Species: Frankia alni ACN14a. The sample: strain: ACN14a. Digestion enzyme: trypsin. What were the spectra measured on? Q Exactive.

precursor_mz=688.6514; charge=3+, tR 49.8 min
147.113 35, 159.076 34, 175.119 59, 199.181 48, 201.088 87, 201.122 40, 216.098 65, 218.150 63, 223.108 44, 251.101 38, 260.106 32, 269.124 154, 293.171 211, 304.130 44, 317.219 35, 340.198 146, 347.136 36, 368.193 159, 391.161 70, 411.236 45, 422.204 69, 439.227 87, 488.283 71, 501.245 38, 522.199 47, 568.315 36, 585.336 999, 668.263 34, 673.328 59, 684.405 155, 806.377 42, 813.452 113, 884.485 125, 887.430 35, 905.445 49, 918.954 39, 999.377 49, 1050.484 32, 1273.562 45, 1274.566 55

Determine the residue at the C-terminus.
That is lysine (K).

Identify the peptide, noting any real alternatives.
1. ASYSMQFDSYAEVPGNVAK - firm

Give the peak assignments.
| m/z | ion |
|---|---|
| 147.113 | y_1 |
| 218.150 | y_2 |
| 317.219 | y_3 |
| 488.283 | y_5 |
| 585.336 | y_6 |
| 293.171 | y_6^2 |
| 684.405 | y_7 |
| 813.452 | y_8 |
| 884.485 | y_9 |
| 159.076 | b_2 |
| 668.263 | b_6 |
| 201.122 | y_2-NH3 |
| 568.315 | y_6-NH3 |
| 304.130 | b_3-H2O |
| 391.161 | b_4-H2O |
| 522.199 | b_5-H2O |
| 999.377 | b_9-H2O |
| 201.088 | internal AE |
| 223.108 | internal SY-CO |
| 251.101 | internal SY |
| 260.106 | internal MQ |
| 269.124 | internal PGN |
| 347.136 | internal SMQ |
| 368.193 | internal VPGN |
| 439.227 | internal PGNVA |

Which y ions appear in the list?
y1, y2, y3, y5, y6, y7, y8 and y9.

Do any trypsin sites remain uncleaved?
Missed sites: 0.

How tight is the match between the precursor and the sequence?
Since the calculated m/z is 688.6508, the error works out to +0.9 ppm.

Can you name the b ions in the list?
b2 and b6.